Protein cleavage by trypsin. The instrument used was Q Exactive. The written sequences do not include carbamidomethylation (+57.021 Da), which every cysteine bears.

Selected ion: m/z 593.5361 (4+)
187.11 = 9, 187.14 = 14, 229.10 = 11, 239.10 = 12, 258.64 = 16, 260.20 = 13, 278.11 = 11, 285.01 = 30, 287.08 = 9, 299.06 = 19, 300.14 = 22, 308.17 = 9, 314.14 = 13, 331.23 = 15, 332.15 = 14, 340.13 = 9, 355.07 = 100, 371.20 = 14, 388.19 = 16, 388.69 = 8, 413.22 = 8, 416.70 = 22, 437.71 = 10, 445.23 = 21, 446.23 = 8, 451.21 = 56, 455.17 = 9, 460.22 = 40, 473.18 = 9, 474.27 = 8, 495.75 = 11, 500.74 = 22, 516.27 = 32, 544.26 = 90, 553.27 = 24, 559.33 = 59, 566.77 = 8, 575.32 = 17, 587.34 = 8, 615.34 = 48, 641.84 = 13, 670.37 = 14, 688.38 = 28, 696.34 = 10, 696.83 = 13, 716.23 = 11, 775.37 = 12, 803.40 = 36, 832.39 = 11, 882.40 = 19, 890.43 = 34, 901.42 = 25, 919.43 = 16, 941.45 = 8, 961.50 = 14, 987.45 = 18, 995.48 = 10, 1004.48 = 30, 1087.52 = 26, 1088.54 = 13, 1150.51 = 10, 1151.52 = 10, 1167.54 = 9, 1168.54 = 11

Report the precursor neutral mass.
It comes to 2370.115 Da, via (m/z − 1.00728) × 4.

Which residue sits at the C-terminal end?
Lysine (K).

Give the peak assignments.
- 187.11: internal SV
- 229.10: internal PM
- 258.64: b5^2
- 260.20: y2
- 278.11: internal YN
- 300.14: internal PMA
- 308.17: b6^2
- 314.14: b3-H2O
- 331.23: y3
- 332.15: b3
- 388.19: b7^2
- 413.22: internal PMAL
- 416.70: b8^2
- 445.23: b4
- 451.21: b9-H2O^2
- 460.22: b9^2
- 500.74: b10-H2O^2
- 516.27: b5
- 544.26: b11-H2O^2
- 553.27: b11^2
- 559.33: y5
- 587.34: a6
- 615.34: b6
- 670.37: y6-H2O
- 688.38: y6
- 775.37: b7
- 803.40: y7
- 832.39: b8
- 890.43: y8
- 901.42: b9-H2O
- 919.43: b9
- 987.45: y9-NH3
- 1004.48: y9
- 1087.52: b11-H2O
- 1150.51: y10-NH3
- 1151.52: y10-NH3 M+1
- 1167.54: y10
- 1168.54: y10 M+1

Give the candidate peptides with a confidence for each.
HGHIAVCGSVSVYNSDEPMALK [very strong]

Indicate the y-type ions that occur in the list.
y2, y3, y5, y6, y7, y8, y9 and y10.

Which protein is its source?
Dehydrogenase FUB6 (FUG_LOCUS211466, A0A2H3GU77, Gibberella zeae), residues 253 to 274.

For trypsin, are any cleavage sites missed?
The peptide contains none.